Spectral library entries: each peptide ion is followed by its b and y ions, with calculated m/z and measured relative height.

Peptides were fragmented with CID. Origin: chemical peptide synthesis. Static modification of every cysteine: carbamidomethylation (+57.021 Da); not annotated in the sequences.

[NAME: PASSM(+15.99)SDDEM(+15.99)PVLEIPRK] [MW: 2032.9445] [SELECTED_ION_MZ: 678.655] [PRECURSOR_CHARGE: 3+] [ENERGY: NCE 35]
 Peak m/z rel. int. Annotation
-----------------------------
  256.129       4.1        b3
  257.179       4.2      y4++
  303.214       1.9        y2
  321.700       3.0      y5++
  343.161       2.1        b4
  378.242       9.6      y6++
  400.267      36.2        y3
  427.777       4.4      y7++
  476.303      62.5      y8++
  490.197      11.2        b5
  513.351      42.4        y4
  549.821      33.0      y9++
  577.229      12.7        b6
  614.342      33.6     y10++
  642.393      77.8        y5
  671.855      10.1     y11++
  692.256      16.2        b7
  729.369      11.0     y12++
  755.477     100.0        y6
  807.283      22.8        b8
  846.403      19.9     y14++
  854.546      16.1        y7
  889.919      22.8     y15++
  933.435      95.3     y16++
  936.325      28.4        b9
  944.427       7.9     b17++
  951.599      68.6        y8
  968.953      10.7     y17++
 1083.360      58.2       b10
 1098.634       2.5        y9
 1180.413       0.2       b11
 1227.677       2.8       y10
 1279.482       6.5       b12
 1342.703       0.6       y11
 1392.566       1.2       b13
 1457.730       0.8       y12
 1521.608       1.3       b14
//

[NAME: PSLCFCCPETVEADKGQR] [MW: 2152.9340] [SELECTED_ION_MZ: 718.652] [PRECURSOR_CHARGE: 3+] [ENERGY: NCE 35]
 Peak m/z rel. int. Annotation
-----------------------------
  244.651       4.1      y4++
  298.176       3.3        b3
  302.164       1.0      y5++
  303.178       0.9        y2
  337.683       3.1      y6++
  360.199       7.1        y3
  402.204       3.0      y7++
  451.738       2.6      y8++
  458.207       7.0        b4
  488.294      13.8        y4
  502.262       7.7      y9++
  566.783       1.1     y10++
  603.321       9.5        y5
  605.275       8.2        b5
  615.310      21.4     y11++
  674.358      16.5        y6
  695.325      32.8     y12++
  765.306       7.7        b6
  775.340      49.7     y13++
  803.401      24.1        y7
  848.875      88.9     y14++
  902.469       9.9        y8
  925.336       9.8        b7
  926.389       7.0     b16++
  928.890     100.0     y15++
  985.432      60.6     y16++
  990.418       2.6     b17++
 1003.517      10.3        y9
 1022.389       0.6        b8
 1132.559       1.5       y10
 1151.432       3.8        b9
 1229.612       8.8       y11
 1252.479       2.2       b10
 1351.548       1.0       b11
 1389.643       1.5       y12
 1480.591       0.7       b12
 1549.673       0.4       y13
 1551.628       0.4       b13
 1666.655       2.7       b14
 1696.742       0.1       y14
//

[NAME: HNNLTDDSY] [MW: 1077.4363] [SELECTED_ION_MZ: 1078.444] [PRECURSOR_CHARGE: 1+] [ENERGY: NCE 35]
 Peak m/z rel. int. Annotation
-----------------------------
  366.152       7.5        b3
  384.140       0.6        y3
  479.236      24.2        b4
  499.167       0.7        y4
  580.284       9.0        b5
  600.215       6.2        y5
  695.311      54.7        b6
  713.299       4.9        y6
  810.338     100.0        b7
  827.342       9.6        y7
  897.370      41.7        b8
  941.385      10.1        y8
//